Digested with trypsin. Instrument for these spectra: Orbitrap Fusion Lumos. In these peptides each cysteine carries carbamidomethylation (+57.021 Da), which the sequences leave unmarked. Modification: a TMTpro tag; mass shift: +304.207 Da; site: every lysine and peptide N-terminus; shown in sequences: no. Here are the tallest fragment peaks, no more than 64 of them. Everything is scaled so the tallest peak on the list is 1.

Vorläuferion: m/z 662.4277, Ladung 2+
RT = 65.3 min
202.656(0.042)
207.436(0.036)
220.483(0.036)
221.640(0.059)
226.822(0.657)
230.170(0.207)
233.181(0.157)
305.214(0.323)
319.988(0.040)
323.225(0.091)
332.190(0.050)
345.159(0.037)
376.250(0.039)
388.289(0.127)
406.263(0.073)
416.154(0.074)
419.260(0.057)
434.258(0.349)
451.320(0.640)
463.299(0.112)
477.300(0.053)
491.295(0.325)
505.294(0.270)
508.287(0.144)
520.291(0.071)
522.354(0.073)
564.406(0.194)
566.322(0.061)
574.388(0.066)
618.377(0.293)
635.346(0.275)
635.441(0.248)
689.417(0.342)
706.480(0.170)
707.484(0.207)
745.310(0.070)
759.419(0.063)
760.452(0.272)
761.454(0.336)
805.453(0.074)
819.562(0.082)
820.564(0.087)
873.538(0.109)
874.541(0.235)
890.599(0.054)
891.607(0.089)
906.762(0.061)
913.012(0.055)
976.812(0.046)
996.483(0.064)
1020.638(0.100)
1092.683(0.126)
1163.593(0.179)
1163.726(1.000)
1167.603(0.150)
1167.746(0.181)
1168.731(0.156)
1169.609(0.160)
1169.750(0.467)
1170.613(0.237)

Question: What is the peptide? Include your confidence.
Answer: EALAALK 95%

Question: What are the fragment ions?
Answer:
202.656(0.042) n/a
207.436(0.036) n/a
220.483(0.036) n/a
221.640(0.059) n/a
226.822(0.657) n/a
230.170(0.207) n/a
233.181(0.157) n/a
305.214(0.323) tag ion
319.988(0.040) n/a
323.225(0.091) n/a
332.190(0.050) n/a
345.159(0.037) n/a
376.250(0.039) n/a
388.289(0.127) n/a
406.263(0.073) a1
416.154(0.074) n/a
419.260(0.057) n/a
434.258(0.349) b1
451.320(0.640) y1
463.299(0.112) n/a
477.300(0.053) a2
491.295(0.325) n/a
505.294(0.270) b2
508.287(0.144) n/a
520.291(0.071) n/a
522.354(0.073) n/a
564.406(0.194) y2
566.322(0.061) n/a
574.388(0.066) n/a
618.377(0.293) b3
635.346(0.275) n/a
635.441(0.248) y3
689.417(0.342) b4
706.480(0.170) y4
707.484(0.207) n/a
745.310(0.070) n/a
759.419(0.063) n/a
760.452(0.272) b5
761.454(0.336) n/a
805.453(0.074) n/a
819.562(0.082) y5
820.564(0.087) y5 iso1
873.538(0.109) b6
874.541(0.235) n/a
890.599(0.054) y6
891.607(0.089) n/a
906.762(0.061) n/a
913.012(0.055) n/a
976.812(0.046) n/a
996.483(0.064) n/a
1020.638(0.100) n/a
1092.683(0.126) n/a
1163.593(0.179) n/a
1163.726(1.000) n/a
1167.603(0.150) n/a
1167.746(0.181) n/a
1168.731(0.156) n/a
1169.609(0.160) n/a
1169.750(0.467) n/a
1170.613(0.237) n/a

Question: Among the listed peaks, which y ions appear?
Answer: y1, y2, y3, y4, y5 and y6.

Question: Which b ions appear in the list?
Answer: b1, b2, b3, b4, b5 and b6.

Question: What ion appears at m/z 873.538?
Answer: mz=873.538; ion=b6; description=the first 6 residues (EALAAL), charge 1+